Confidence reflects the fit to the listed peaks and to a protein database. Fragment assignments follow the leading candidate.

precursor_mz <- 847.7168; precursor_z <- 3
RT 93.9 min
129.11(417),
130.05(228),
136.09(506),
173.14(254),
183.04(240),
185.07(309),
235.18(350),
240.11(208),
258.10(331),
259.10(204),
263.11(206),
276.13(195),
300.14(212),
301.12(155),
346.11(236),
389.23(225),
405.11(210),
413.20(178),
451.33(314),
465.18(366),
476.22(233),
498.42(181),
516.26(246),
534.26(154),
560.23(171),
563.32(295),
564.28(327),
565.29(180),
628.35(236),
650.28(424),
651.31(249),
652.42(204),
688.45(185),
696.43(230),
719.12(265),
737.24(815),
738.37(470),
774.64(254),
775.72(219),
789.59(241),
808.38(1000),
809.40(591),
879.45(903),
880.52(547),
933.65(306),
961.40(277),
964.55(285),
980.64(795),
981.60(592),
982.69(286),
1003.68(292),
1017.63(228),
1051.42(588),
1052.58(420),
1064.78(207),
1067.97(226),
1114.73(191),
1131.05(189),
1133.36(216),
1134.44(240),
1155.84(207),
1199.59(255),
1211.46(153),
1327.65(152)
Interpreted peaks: {"y2": 276.13, "y3": 405.11, "y4": 534.26, "y15³⁺": 560.23, "b2": 235.18, "b12²⁺": 719.12, "b20²⁺": 1133.36, "y1-H2O": 129.11, "y4-H2O": 516.26, "b3-H2O": 346.11, "y8 or y17²⁺": 961.40, "Y immonium": 136.09}
Hits:
- YAEQQDEEEKGEGSKGLEEEEK: 80%
Observed mass: 2540.129 Da

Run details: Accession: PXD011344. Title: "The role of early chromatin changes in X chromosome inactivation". The sample derives from Mus musculus. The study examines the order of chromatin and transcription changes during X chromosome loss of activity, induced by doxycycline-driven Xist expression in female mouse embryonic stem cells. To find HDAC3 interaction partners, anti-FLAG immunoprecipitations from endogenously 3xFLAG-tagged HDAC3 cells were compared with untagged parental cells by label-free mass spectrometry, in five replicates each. Conditions of this sample: strain: TX1072 female embryonic stem cell line or derived clone; material: embryonic stem cell nuclear extract; extract: anti-FLAG immunoprecipitation, on-bead digest. The protein sample was treated with trypsin for digestion. Acquisition: HCD on Orbitrap Fusion. MS2 resolution: low (0.5 m/z tolerance).